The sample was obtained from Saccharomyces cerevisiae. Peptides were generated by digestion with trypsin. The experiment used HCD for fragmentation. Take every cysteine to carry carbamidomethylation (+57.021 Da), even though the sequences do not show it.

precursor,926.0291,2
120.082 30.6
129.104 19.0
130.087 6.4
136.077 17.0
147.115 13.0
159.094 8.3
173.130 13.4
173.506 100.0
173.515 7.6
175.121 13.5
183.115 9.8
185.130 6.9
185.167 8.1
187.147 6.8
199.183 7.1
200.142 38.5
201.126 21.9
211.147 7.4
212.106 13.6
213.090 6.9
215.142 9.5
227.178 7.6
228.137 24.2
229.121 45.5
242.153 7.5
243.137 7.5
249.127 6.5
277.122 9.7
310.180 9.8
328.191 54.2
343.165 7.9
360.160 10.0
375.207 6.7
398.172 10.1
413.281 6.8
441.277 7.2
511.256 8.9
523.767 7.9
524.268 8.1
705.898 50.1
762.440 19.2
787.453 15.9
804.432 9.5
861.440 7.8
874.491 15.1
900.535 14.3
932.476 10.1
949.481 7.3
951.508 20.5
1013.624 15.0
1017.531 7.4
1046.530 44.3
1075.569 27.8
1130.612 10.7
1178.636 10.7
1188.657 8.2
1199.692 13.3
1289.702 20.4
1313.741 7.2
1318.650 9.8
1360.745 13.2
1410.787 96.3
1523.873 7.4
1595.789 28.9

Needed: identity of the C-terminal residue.
R, arginine.

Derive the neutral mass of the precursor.
M = (m/z − 1.00728) × 2 = 1850.044 Da.

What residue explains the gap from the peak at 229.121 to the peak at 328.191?
Here the gap is 99.070, a match for valine (V) with its residue mass of 99.068.

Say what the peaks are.
mz,ion
1410.787,y13
328.191,b3
705.898,y13^2+
229.121,b2
201.126,a2
762.440,y14^2+
787.453,y7
1013.624,y9
900.535,y8
175.121,y1
1199.692,y11
398.172,int. PNGE
310.180,b3-18
511.256,int. PNGEI
1523.873,y14
441.277,b4
1313.741,y12
413.281,a4

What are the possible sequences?
1. EVVLPNGEIISNINALR | confident, 99%